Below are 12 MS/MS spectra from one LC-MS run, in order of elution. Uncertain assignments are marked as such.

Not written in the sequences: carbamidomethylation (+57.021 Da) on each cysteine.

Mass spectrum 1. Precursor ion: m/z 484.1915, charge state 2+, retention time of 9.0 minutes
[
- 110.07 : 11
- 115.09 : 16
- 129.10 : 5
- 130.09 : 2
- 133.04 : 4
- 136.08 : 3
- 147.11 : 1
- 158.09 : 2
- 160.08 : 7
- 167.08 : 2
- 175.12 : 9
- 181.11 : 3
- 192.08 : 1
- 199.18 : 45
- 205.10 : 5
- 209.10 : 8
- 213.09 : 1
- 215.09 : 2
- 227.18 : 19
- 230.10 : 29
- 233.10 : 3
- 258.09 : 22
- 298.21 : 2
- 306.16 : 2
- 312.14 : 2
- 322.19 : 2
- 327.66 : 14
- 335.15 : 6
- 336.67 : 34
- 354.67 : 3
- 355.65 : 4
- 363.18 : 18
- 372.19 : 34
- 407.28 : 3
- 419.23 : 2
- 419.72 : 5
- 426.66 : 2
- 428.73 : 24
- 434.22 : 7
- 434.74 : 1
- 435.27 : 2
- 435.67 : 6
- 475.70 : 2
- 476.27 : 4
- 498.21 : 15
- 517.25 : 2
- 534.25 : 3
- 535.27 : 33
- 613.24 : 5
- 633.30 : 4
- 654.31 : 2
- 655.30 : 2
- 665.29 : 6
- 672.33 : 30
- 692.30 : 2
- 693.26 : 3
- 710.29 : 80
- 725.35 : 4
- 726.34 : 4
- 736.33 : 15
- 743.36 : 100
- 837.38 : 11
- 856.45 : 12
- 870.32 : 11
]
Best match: PCPDYCR
Posterior probability: 90%
Mass error: -0.3 ppm
Assignments: y5 (710.29), a2 (230.10), b2 (258.09), y3 (498.21), y6 (870.32), y1 (175.12), y6^2 (435.67), y2 (335.15), y4 (613.24), immonium C(cam) (133.04), y5^2 (355.65), immonium Y (136.08), y5-NH3 (693.26), y1-NH3 (158.09), y6-H2O^2 (426.66)
Further peaks fit a co-eluting peptide: MTAMDNASK [z=2] - y1 (147.11), b2 (233.10), y4 (419.23), y5 (534.25), y6 (665.29), y7 (736.33), y8 (837.38)

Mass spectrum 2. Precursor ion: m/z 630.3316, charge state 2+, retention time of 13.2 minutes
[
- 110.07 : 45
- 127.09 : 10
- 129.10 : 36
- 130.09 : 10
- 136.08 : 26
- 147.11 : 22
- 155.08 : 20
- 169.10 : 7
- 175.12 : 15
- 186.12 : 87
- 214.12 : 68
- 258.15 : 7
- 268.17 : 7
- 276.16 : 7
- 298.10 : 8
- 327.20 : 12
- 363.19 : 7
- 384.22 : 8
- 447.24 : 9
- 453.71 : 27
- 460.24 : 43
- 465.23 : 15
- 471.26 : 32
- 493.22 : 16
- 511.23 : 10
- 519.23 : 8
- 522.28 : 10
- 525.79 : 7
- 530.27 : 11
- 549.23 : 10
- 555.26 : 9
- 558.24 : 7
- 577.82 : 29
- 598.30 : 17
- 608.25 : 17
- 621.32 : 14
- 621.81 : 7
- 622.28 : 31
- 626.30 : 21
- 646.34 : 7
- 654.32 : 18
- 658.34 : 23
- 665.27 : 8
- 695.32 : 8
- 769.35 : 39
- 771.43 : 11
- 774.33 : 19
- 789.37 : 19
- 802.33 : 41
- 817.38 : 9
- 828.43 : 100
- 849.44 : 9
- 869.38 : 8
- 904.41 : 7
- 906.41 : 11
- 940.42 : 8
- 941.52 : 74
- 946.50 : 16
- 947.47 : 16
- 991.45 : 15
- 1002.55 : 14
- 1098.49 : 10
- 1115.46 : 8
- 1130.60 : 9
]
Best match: unassigned

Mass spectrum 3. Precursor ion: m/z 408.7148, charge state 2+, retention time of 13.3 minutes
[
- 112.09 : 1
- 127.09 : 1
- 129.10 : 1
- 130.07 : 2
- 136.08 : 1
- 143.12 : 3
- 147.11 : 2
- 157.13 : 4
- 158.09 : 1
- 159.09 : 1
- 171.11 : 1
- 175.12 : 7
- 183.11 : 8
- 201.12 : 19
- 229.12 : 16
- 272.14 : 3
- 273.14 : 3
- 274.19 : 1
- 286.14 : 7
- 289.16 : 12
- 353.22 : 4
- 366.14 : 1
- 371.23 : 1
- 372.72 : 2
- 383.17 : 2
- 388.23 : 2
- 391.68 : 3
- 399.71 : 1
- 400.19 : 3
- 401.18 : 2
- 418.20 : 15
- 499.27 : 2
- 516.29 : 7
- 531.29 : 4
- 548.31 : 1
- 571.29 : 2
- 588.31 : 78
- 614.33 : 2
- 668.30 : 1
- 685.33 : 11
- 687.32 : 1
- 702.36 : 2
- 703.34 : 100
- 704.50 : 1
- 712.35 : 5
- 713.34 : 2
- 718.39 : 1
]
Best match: no peptide assigned

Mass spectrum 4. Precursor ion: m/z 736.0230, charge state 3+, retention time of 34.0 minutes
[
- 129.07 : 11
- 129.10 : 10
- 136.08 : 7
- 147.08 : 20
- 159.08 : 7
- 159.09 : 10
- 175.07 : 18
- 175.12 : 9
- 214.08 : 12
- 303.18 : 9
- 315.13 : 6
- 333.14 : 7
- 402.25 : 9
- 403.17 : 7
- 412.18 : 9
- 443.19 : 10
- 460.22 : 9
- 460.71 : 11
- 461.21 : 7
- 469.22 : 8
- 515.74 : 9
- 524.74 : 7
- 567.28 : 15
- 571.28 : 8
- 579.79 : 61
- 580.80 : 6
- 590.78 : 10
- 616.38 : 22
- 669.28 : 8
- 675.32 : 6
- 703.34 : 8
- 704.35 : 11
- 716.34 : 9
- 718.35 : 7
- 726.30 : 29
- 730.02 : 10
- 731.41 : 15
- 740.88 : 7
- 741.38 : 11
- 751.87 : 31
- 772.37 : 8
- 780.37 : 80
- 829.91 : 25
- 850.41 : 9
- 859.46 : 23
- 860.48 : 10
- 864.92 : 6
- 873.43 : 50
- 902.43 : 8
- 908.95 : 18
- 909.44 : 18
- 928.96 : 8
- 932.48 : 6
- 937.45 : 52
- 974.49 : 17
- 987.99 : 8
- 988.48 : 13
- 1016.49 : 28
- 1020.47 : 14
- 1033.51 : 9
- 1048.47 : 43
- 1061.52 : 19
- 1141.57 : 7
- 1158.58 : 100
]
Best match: unassigned

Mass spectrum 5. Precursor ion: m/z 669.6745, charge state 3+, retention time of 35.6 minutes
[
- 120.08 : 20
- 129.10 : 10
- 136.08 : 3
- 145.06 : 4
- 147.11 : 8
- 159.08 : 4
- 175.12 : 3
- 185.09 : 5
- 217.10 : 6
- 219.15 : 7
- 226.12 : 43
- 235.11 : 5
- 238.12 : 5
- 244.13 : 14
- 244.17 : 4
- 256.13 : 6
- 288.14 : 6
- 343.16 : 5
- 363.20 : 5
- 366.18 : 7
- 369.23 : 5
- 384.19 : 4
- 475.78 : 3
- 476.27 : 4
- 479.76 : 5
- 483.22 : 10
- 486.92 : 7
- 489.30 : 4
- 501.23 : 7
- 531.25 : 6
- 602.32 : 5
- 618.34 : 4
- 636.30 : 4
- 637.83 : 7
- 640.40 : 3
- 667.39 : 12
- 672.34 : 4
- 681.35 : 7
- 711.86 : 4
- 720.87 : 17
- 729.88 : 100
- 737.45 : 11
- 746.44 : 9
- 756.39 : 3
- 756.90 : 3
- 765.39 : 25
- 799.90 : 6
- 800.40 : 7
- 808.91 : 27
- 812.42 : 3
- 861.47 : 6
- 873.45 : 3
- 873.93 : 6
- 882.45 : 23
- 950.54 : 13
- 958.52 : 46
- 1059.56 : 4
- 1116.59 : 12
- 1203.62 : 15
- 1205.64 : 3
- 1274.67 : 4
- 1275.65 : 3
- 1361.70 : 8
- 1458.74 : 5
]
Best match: no reliable match

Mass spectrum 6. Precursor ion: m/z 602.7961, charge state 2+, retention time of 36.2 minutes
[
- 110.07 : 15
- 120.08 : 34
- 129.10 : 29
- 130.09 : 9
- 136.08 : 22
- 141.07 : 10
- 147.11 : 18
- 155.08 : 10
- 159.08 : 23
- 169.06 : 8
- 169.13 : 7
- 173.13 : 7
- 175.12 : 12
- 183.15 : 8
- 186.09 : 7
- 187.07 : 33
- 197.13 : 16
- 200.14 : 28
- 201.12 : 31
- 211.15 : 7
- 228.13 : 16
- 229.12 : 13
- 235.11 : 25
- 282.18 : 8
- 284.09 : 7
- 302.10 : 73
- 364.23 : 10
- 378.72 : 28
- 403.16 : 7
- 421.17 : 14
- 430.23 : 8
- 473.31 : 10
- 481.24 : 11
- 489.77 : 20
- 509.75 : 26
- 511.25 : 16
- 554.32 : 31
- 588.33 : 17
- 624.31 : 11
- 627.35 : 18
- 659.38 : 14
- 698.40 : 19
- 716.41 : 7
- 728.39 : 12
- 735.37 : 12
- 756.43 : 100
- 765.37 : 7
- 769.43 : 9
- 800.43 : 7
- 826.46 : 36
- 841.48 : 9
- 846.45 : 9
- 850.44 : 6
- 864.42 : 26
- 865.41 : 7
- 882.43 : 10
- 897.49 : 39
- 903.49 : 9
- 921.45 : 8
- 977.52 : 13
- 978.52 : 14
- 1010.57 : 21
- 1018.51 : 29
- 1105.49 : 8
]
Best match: no reliable match

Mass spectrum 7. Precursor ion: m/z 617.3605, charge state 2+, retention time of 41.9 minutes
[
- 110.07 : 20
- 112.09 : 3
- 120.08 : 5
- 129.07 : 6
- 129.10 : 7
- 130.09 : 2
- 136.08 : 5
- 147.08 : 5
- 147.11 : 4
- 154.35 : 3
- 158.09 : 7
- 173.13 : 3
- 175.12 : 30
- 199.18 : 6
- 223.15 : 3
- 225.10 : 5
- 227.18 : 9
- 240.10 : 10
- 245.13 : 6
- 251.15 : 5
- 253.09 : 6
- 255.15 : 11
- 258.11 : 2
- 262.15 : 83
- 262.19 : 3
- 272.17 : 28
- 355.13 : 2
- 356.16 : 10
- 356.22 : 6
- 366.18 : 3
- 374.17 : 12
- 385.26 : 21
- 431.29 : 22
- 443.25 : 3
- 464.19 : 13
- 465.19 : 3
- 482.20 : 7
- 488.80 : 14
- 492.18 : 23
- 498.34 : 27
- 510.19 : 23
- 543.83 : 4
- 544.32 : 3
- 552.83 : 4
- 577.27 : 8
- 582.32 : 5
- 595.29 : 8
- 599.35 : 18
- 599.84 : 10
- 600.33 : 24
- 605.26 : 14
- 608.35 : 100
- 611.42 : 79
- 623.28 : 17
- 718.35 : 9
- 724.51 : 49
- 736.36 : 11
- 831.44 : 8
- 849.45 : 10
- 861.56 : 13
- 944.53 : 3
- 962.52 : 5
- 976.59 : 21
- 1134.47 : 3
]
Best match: no peptide assigned

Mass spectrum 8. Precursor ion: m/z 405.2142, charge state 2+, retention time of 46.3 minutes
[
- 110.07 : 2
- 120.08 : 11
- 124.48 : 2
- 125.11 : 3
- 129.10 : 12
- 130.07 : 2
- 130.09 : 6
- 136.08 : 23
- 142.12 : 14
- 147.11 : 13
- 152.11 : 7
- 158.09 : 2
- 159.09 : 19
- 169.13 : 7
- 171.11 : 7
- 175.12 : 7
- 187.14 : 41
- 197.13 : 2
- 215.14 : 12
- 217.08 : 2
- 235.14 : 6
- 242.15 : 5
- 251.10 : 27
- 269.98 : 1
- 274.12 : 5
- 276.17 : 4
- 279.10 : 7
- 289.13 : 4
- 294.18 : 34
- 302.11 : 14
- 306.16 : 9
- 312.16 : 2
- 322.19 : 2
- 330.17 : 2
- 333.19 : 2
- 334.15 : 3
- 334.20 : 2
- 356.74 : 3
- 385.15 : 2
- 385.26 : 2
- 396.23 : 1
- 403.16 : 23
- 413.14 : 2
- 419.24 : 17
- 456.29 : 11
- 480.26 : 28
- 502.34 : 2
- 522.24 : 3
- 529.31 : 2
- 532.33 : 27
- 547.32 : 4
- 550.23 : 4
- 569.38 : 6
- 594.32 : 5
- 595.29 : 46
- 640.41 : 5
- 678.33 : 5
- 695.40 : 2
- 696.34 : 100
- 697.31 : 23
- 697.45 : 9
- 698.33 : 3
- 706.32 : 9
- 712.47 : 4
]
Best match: no confident match

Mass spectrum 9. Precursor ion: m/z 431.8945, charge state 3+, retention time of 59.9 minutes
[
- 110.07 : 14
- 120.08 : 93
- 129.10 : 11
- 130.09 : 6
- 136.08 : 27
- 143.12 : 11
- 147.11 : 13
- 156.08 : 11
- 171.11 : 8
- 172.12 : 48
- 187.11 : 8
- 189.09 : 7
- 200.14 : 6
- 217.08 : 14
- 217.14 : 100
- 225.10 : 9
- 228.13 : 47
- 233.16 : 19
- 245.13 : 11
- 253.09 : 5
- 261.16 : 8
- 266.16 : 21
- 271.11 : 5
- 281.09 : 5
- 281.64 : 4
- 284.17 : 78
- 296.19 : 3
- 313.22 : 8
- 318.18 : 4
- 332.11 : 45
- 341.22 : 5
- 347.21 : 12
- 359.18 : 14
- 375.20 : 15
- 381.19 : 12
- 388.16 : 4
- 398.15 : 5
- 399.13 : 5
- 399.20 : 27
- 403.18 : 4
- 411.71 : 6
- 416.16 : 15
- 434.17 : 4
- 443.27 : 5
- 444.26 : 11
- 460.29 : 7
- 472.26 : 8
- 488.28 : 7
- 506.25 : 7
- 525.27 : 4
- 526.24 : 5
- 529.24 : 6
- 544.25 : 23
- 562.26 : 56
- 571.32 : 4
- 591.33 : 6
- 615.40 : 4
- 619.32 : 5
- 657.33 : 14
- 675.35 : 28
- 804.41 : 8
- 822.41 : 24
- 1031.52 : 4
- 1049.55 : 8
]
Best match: no confident match

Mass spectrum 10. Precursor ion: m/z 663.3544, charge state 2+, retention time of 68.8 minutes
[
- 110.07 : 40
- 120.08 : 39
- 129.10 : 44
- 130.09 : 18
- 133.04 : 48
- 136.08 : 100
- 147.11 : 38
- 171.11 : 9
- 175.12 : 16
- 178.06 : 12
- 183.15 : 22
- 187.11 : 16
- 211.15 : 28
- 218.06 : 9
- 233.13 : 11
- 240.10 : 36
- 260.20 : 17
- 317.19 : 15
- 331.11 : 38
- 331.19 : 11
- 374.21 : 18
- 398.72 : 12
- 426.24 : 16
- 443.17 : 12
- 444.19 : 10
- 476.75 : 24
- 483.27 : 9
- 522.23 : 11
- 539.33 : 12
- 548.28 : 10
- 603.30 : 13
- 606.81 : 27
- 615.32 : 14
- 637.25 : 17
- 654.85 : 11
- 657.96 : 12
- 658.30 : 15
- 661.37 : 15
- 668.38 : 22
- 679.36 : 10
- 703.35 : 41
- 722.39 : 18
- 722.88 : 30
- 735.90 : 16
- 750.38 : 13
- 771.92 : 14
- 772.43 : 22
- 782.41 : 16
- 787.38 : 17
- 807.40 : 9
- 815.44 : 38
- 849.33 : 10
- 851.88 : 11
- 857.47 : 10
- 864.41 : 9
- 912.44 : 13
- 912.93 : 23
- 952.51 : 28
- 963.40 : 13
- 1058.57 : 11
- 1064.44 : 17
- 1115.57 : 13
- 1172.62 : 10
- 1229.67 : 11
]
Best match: SSKAHSWQPGIK
Posterior probability: 60%
Assignments: y1-H2O (129.10), immonium H (110.07), y1 (147.11), y7 (815.44), y8 (952.51), y8^2 (476.75), b4 (374.21), y1-NH3 (130.09), y2 (260.20), b8 (912.44)

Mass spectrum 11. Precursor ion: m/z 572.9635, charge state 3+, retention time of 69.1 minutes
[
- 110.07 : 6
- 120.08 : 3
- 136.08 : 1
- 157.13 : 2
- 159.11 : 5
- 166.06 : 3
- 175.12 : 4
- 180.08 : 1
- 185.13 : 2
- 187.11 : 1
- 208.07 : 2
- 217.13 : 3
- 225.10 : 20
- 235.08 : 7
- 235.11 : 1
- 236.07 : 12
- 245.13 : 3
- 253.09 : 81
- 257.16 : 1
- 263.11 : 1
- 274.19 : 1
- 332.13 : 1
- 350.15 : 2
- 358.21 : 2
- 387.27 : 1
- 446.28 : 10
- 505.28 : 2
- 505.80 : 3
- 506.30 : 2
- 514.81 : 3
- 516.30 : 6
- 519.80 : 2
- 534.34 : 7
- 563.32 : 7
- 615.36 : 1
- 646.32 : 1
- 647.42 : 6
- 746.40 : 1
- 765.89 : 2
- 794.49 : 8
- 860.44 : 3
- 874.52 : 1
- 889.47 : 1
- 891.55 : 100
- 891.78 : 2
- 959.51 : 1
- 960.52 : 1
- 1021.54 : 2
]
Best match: SVVSWHYLVNEIDR
Posterior probability: 25%
Assignments: immonium H (110.07), a2 (159.11), y1 (175.12), y12^2 (765.89), y8 (1021.54), b2 (187.11), y5 (646.32), immonium Y (136.08)

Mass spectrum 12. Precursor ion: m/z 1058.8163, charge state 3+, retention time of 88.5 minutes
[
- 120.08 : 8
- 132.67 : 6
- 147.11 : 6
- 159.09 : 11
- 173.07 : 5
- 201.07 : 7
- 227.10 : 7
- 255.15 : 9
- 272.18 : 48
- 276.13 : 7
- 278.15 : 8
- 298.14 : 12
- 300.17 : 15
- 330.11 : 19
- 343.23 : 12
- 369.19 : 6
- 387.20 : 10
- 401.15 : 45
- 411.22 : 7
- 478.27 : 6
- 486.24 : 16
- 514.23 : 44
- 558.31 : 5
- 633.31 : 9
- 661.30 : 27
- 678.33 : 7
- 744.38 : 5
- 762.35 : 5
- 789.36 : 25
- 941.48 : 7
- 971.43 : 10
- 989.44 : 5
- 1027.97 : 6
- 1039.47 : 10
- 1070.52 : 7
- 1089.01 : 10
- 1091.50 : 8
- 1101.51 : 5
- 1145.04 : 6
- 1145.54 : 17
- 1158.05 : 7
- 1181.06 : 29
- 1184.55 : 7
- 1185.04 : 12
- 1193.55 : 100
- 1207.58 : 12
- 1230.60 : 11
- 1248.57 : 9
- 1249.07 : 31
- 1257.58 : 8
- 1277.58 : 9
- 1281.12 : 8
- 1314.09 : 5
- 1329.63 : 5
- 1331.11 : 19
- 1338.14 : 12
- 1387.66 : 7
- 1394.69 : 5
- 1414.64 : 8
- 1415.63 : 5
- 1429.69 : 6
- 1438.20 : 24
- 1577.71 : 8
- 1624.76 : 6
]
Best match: not identified

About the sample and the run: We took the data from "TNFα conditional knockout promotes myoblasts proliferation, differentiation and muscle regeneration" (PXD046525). Taxonomy: Mus musculus. Experimental condition: material: primary myoblasts; genotype: floxed control (Tnf flox); time: 2 days differentiation; extract: nuclear protein fraction. Digestion: trypsin. Instrument: Orbitrap Exploris 480, HCD.